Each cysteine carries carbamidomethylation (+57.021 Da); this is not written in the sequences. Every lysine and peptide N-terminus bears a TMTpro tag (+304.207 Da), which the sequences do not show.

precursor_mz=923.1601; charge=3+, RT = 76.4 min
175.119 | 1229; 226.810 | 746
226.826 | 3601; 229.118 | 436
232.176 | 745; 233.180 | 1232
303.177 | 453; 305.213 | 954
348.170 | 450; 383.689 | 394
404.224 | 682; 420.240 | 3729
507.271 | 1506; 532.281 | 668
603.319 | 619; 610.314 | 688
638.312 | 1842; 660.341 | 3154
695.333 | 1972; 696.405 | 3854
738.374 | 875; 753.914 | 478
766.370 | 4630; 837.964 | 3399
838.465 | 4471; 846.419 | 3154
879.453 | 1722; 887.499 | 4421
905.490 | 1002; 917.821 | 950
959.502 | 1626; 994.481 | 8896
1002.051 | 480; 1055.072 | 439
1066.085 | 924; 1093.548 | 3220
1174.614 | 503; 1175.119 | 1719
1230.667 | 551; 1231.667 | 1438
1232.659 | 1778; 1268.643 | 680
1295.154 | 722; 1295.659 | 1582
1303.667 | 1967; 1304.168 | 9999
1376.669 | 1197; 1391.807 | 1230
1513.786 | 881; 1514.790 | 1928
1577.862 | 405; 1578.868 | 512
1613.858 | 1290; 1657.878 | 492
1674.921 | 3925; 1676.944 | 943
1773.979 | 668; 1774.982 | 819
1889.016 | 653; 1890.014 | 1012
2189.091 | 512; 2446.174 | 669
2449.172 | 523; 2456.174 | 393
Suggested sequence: DSMGAIDVPADKLWGAQTQR
Probability: 0.99
Modified residues: only the fixed ones
Calculated monoisotopic mass: 2766.4620 Da
Precursor mass error: -1.3 ppm
Matched intensity: 64%
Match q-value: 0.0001
Order not fixed by the main ion series: none
Annotated peaks:
175.119 | 1229 <y1>; 226.810 | 746 <?>
226.826 | 3601 <?>; 229.118 | 436 <internal ID>
232.176 | 745 <?>; 233.180 | 1232 <?>
303.177 | 453 <y2>; 305.213 | 954 <tag ion>
348.170 | 450 <?>; 383.689 | 394 <?>
404.224 | 682 <y3>; 420.240 | 3729 <b1>
507.271 | 1506 <b2>; 532.281 | 668 <y4>
603.319 | 619 <y5>; 610.314 | 688 <a3>
638.312 | 1842 <b3>; 660.341 | 3154 <y6>
695.333 | 1972 <b4>; 696.405 | 3854 <y9^2+>
738.374 | 875 <a5>; 753.914 | 478 <y10^2+>
766.370 | 4630 <b5>; 837.964 | 3399 <y12^2+>
838.465 | 4471 <y12^2+ M+1>; 846.419 | 3154 <y7>
879.453 | 1722 <b6>; 887.499 | 4421 <y13^2+>
905.490 | 1002 <?>; 917.821 | 950 <?>
959.502 | 1626 <y8>; 994.481 | 8896 <b7>
1002.051 | 480 <?>; 1055.072 | 439 <?>
1066.085 | 924 <?>; 1093.548 | 3220 <b8>
1174.614 | 503 <y19^2+>; 1175.119 | 1719 <?>
1230.667 | 551 <?>; 1231.667 | 1438 <?>
1232.659 | 1778 <?>; 1268.643 | 680 <?>
1295.154 | 722 <?>; 1295.659 | 1582 <?>
1303.667 | 1967 <?>; 1304.168 | 9999 <?>
1376.669 | 1197 <b11>; 1391.807 | 1230 <y9>
1513.786 | 881 <?>; 1514.790 | 1928 <?>
1577.862 | 405 <y11>; 1578.868 | 512 <y11 M+1>
1613.858 | 1290 <?>; 1657.878 | 492 <?>
1674.921 | 3925 <y12>; 1676.944 | 943 <?>
1773.979 | 668 <y13>; 1774.982 | 819 <y13 M+1>
1889.016 | 653 <y14>; 1890.014 | 1012 <y14 M+1>
2189.091 | 512 <?>; 2446.174 | 669 <?>
2449.172 | 523 <?>; 2456.174 | 393 <?>

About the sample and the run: Digestion enzyme: trypsin. Note that the instrument was Orbitrap Fusion Lumos.